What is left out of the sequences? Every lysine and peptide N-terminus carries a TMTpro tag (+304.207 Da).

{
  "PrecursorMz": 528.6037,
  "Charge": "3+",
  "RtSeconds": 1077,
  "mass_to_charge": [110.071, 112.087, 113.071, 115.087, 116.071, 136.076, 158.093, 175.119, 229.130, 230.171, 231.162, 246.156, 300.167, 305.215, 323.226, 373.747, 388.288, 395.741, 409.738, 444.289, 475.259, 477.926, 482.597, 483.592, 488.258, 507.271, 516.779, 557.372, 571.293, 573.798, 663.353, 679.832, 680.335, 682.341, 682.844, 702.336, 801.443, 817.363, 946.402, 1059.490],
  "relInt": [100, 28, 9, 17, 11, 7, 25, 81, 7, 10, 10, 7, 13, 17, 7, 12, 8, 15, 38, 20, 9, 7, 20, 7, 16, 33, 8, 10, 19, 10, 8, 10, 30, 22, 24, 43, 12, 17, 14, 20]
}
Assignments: y1 = 175.119, y2 = 246.156, y4 = 488.258, b1^2 = 231.162, b4^2 = 409.738, b5^2 = 475.259, y1-NH3 = 158.093, y2-NH3 = 229.130, y5-CH4SO = 571.293, y6-CH4SO = 702.336, y7-CH4SO = 817.363, y8-CH4SO = 946.402, y9-CH4SO = 1059.490, b2-NH3 = 557.372, b4-NH3 = 801.443, precursor-CH4SO^3 = 507.271, immonium R-NH3 = 112.087, cleaved tag = 305.215
Peptide candidates: {"RIEDMM[Oxidation]NQAR": "fairly confident, 95%", "RIEDM[Oxidation]MNQAR": "doubtful, 5%"}
PTMs: oxidation on M6; Molecular formula: C57[13C]7H111N19[15N]2O21S2; Bonds covered: 6 of 9; Residues whose order the peaks leave open: I2-D4, N7-Q8

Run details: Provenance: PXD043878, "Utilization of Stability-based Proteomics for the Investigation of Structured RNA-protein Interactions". Taxon: Homo sapiens. Experimental condition: strain: LNCaP; material: nuclear lysate. Enzymatic digestion was performed using trypsin. The mass spectrometer used was Orbitrap Exploris 480, with HCD as the fragmentation method.